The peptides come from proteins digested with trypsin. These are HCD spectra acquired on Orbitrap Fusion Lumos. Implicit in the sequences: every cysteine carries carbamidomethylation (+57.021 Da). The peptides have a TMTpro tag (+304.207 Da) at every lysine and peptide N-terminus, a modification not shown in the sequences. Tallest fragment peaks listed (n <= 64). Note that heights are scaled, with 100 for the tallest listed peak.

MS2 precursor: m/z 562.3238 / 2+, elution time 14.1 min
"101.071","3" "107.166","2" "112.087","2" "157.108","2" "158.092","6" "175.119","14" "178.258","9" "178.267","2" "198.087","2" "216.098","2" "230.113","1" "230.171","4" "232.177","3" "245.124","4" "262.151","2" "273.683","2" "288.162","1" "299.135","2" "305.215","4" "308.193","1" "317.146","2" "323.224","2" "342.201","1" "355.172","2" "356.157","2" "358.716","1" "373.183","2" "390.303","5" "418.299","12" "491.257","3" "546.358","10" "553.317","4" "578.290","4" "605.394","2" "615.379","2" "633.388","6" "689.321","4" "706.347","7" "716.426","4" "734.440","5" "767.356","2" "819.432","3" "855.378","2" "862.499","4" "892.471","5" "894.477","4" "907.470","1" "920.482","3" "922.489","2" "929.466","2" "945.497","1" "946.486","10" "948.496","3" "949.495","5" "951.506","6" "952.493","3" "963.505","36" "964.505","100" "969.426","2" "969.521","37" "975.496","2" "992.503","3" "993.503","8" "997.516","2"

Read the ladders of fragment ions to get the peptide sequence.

At charge 2+, a precursor m/z of 562.3238 gives a neutral mass of 1122.633 Da.

y series from the C-terminal end, starting value H2O + H+ (19.018):
y1 175.119: +156.101 = R
y2 262.151: +87.032 = S
y4 491.257: +229.106 = tentatively Q + T, order unknown
y5 578.290: +87.033 = S
y6 706.347: +128.057 = Q
The whole peptide (MH+) lies 417.29 above the last y ion, matching L/I with the terminal +304.21

The b ions, taken from the N-terminus, build up from a proton (1.007):
b1 418.299: +417.292 = L/I with the terminal +304.21
b2 546.358: +128.059 = Q
b3 633.388: +87.030 = S
b4 734.440: +101.052 = T
b5 862.499: +128.059 = Q
The whole peptide (MH+ - H2O) lies 243.13 above the last b ion, matching tentatively R + S, order unknown

The peptide assignment is LQSTQSR, for which the calculated mass is 1122.632 Da. The masses do not tell L from I, so that choice is not read from the ladders.

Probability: 99%
Peaks accounted for:
mz,ion
175.119,y1
262.151,y2
491.257,y4
578.290,y5
706.347,y6
418.299,b1
546.358,b2
633.388,b3
734.440,b4
862.499,b5
157.108,y1-H2O
158.092,y1-NH3
245.124,y2-NH3
373.183,y3-NH3
689.321,y6-NH3
615.379,b3-H2O
716.426,b4-H2O
390.303,a1
605.394,a3
553.317,precursor-H2O²⁺
299.135,int. QST-H2O
317.146,int. QST
101.071,imm(Q)
112.087,imm(R-NH3)
305.215,tag ion